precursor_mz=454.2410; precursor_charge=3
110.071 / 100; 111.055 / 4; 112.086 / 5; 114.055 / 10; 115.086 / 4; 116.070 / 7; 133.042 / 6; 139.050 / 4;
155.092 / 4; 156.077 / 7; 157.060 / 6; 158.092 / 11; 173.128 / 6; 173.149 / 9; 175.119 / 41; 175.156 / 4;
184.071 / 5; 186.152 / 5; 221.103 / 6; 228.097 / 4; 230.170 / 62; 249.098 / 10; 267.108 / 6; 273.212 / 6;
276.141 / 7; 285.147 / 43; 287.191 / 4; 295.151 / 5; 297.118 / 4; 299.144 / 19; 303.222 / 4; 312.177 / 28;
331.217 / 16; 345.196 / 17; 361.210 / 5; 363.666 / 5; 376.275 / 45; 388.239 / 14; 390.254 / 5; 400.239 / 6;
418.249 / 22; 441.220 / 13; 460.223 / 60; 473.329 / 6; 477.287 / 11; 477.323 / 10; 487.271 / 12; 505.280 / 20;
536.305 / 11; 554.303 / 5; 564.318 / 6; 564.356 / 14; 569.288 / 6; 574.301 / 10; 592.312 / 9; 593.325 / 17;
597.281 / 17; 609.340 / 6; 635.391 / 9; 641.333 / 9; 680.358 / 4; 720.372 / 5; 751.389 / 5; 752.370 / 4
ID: (+229.16)-TSSSQSLEHR - near certain, 99%
Mods: a TMT 6/10/11-plex tag on the N-terminus | Calculated mass: 1359.6945 Da | Precursor mass error: +4.9 ppm | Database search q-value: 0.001 | Protein's organism: Homo sapiens | Precursor neutral mass: 1359.701 Da | Order not shown by the fragments: none
Fragment matches: 175.119 y1+ | 312.177 y2+ | 441.220 y3+ | 554.303 y4+ | 641.333 y5+ | 331.217 b1+ | 418.249 b2+ | 505.280 b3+ | 592.312 b4+ | 720.372 b5+ | 158.092 y1-NH3+ | 295.151 y2-NH3+ | 751.389 y6-H2O+ | 752.370 y6-NH3+ | 400.239 b2-H2O+ | 487.271 b3-H2O+ | 574.301 b4-H2O+ | 303.222 a1+ | 390.254 a2+ | 477.287 a3+ | 564.318 a4+ | 249.098 internal EH-H2O | 267.108 internal EH | 110.071 imm(H) | 112.086 imm(R-NH3) | 230.170 whole tag

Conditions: Taxonomy: Homo sapiens. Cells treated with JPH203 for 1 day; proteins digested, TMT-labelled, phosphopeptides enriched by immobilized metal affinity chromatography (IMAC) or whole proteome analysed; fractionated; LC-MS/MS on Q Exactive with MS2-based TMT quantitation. Recorded for this sample: strain: KKU-055; material: biliary tract cancer cells; extract: whole proteome. Protease for the digest: trypsin. Mass spectrometer: Q Exactive.